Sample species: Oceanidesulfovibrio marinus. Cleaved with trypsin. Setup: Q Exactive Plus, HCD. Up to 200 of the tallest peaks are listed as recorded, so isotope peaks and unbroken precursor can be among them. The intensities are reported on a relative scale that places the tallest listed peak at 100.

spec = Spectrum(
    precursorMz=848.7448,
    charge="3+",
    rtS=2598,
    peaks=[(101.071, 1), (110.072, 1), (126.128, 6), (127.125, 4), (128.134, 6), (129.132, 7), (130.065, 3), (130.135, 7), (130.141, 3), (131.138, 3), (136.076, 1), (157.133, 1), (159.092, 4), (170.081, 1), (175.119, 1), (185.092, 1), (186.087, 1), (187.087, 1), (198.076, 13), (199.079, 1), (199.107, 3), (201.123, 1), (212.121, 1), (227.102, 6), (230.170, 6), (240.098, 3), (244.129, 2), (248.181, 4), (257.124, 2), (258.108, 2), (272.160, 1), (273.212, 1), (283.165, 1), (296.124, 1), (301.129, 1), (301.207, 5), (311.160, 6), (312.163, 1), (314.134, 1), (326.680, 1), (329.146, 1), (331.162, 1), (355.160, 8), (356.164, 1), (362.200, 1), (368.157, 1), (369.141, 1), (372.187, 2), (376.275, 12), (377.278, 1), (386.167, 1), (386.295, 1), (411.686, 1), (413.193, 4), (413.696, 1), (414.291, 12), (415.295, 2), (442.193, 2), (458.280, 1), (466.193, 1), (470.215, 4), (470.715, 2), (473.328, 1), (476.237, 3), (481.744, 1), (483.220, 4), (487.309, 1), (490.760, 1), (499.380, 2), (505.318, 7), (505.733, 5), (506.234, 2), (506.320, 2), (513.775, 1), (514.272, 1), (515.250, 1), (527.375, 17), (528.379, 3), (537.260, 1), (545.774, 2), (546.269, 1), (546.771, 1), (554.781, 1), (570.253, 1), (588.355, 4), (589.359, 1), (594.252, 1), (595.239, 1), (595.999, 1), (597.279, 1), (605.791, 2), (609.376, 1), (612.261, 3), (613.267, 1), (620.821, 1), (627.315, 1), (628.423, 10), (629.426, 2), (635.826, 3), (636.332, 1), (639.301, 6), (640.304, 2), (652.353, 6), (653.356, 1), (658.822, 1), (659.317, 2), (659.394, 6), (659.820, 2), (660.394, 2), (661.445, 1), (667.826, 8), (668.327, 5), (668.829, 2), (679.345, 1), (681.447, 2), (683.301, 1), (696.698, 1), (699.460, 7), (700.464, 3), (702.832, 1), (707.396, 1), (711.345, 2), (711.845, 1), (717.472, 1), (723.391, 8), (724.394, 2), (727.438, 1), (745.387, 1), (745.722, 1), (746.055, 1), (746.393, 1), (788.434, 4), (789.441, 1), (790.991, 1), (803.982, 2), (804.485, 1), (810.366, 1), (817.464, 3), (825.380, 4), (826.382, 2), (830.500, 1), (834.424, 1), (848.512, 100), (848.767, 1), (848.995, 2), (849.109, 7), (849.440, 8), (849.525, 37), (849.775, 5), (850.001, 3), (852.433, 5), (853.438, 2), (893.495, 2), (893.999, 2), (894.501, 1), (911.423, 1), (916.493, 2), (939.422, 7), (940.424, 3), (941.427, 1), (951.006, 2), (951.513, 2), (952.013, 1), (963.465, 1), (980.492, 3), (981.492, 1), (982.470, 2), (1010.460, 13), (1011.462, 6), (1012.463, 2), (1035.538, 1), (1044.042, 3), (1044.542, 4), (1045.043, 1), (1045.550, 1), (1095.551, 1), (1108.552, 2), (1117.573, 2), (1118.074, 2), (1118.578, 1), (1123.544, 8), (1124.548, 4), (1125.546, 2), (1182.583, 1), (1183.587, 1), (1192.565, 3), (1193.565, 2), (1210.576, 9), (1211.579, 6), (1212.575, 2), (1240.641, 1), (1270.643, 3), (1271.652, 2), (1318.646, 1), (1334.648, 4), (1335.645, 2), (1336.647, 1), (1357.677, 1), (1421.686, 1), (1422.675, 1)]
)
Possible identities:
- [TMT6plex]-MDYWNALSPEQQEAM[Oxidation]EK[TMT6plex] [0.99]
Mods: a TMT 6/10/11-plex tag on the N-terminus, oxidation on M15 and a TMT 6/10/11-plex tag on K17
Chemical formula: C105[13C]8H172N24[15N]2O36S2
Calculated monoisotopic mass: 2543.2078 Da
Mass error: +1.9 ppm
Protein: ABC transporter substrate-binding protein (DQK91_16210, A0A6P1ZEA1)
Species: Oceanidesulfovibrio marinus
Observed mass: 2543.213 Da
Order taken from the database: M1-D2, P9-E10
Fragment ions:
b(6): 1010.460
y(1): 376.275
b(8): 1210.576
y(9)(2+): 667.826
b(7): 1123.544
int PEQ: 355.160
y(4): 723.391
reporter ion: 129.132
b(5): 939.422
reporter ion: 130.135
y(2): 505.318
b(3): 639.301
intact tag: 230.170
b(6) M+1: 1011.462
y(3): 652.353
reporter ion: 126.128
reporter ion: 128.134
y(4)-CH4SO: 659.394
b(8) M+1: 1211.579
y(9)(2+) M+1: 668.327
y(5): 852.433
b(4): 825.380
reporter ion: 127.125
y(3)-CH4SO: 588.355
y(5)-CH4SO: 788.434
int PEQQ: 483.220
y(9): 1334.648
b(7) M+1: 1124.548
imm(W): 159.092
b(8)-H2O: 1192.565
reporter ion: 131.138
reporter ion: 130.141
b(2): 476.237
y(6): 980.492
int PEQQE: 612.261
b(5) M+1: 940.424
y(9)-CH4SO: 1270.643
y(9)-CH4SO(2+): 635.826
y(9) M+1: 1335.645
y(4) M+1: 724.394
y(9)-NH3(2+): 659.317
y(7)-H2O(2+): 545.774
b(8)-H2O M+1: 1193.565
y(9)(2+) M+2: 668.829
y(6)-CH4SO: 916.493
y(5) M+1: 853.438
y(10)(2+): 711.345
y(9)-NH3(2+) M+1: 659.820
int SPEQ: 442.193
b(6) M+2: 1012.463
b(3) M+1: 640.304
b(4) M+1: 826.382
b(8) M+2: 1212.575
y(7): 1108.552
a(6): 982.470
y(9)-CH4SO M+1: 1271.652
y(4)-CH4SO M+1: 660.394
y(2) M+1: 506.320
b(7) M+2: 1125.546
y(1) M+1: 377.278
y(3) M+1: 653.356
a(8): 1182.583
int SPE: 314.134
int PEQ M+1: 356.164
y(6)-NH3: 963.465
y(10): 1421.686
imm(Q): 101.071
a(7): 1095.551
int ALS: 272.160
b(5) M+2: 941.427
y(10)-NH3(2+): 702.832
y(5)-CH4SO M+1: 789.441
y(9) M+2: 1336.647
y(3)-CH4SO M+1: 589.359
y(9)-CH4SO(2+) M+1: 636.332
y(6) M+1: 981.492
y(7)(2+): 554.781
int SPE-H2O: 296.124
y(3)(2+): 326.680
int EQQ-H2O: 368.157
int PEQQEA: 683.301
y(10)(2+) M+1: 711.845
y(6)-H2O(2+): 481.744
y(5)-H2O: 834.424
int PEQQE M+1: 613.267
y(10)-CH4SO: 1357.677
int EQQ: 386.167
y(2)-H2O: 487.309
y(10)-CH4SO(2+): 679.345
y(4)(2+): 362.200
a(5): 911.423
imm(Y): 136.076
int QEA: 329.146
y(9)-H2O(2+): 658.822
a(8) M+1: 1183.587